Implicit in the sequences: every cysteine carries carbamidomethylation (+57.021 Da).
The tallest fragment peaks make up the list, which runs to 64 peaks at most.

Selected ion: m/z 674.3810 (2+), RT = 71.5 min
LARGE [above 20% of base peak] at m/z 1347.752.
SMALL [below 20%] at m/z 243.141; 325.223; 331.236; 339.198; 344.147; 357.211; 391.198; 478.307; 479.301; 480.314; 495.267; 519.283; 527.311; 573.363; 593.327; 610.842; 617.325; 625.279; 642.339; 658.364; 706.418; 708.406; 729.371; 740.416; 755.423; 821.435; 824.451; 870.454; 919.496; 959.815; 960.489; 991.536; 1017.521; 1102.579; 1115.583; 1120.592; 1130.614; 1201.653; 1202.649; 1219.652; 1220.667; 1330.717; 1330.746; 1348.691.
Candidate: KVEGLDLDFLAK
Posterior probability: 99%
PTMs: none | Theoretical neutral mass: 1346.7446 Da | Intensity explained: 77% | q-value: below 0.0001 | From protein: ATP-dependent zinc metalloprotease FtsH (ftsH, A0A1J7BSN8) | Protein positions: 381-392 | Protein's organism: Flavobacterium johnsoniae | Observed mass: 1346.747 Da
What each peak is:
- 331.24: y_3+
- 478.31: y_4+
- 593.33: y_5+
- 706.42: y_6+
- 821.44: y_7+
- 991.54: y_9+
- 1120.59: y_10+
- 1219.65: y_11+
- 357.21: b_3+
- 527.31: b_5+
- 642.34: b_6+
- 755.42: b_7+
- 870.45: b_8+
- 1017.52: b_9+
- 1130.61: b_10+
- 1201.65: b_11+
- 1102.58: y_10-H2O+
- 1202.65: y_11-NH3+
- 339.20: b_3-H2O+
- 1347.75: prec+

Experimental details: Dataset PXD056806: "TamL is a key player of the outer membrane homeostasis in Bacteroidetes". Species of origin: Flavobacterium johnsoniae. Sample details: medium: CYE medium. The proteins were cleaved with trypsin. What were the spectra measured on? timsTOF Pro.